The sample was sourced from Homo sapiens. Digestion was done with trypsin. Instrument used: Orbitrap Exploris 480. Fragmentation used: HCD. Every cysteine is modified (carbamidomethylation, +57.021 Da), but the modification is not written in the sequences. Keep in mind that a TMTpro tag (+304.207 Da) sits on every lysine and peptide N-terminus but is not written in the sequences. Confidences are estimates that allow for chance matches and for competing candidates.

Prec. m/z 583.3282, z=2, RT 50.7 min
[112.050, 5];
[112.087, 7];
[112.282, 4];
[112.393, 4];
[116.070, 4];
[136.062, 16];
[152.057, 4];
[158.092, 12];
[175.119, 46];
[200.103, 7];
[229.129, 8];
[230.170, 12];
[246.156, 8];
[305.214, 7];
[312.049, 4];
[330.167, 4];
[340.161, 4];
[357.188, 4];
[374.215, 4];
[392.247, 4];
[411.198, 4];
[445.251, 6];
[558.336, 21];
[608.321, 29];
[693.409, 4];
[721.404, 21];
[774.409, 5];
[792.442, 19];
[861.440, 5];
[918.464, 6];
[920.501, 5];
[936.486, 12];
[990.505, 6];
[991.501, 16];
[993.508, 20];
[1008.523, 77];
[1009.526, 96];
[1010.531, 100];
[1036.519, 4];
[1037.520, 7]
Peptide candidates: {"SSELAQAR": "very strong, 99%"}
Modified residues: only the fixed ones
Intensity explained: 34%
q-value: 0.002
Protein's organism: Homo sapiens
Neutral mass: 1164.642 Da
Cleavage: one end was not made by the enzyme
Residues the ladder does not order: S2-E3
Peak identities: R-NH3 immonium = 112.087, y1-NH3 = 158.092, y1 = 175.119, y2-NH3 = 229.129, y2 = 246.156, whole tag = 305.214, internal SEL = 330.167, y3-NH3 = 357.188, y3 = 374.215, b1 = 392.247, y4 = 445.251, y5 = 558.336, b3 = 608.321, a4 = 693.409, b4 = 721.404, y7 = 774.409, b5 = 792.442, b6 = 920.501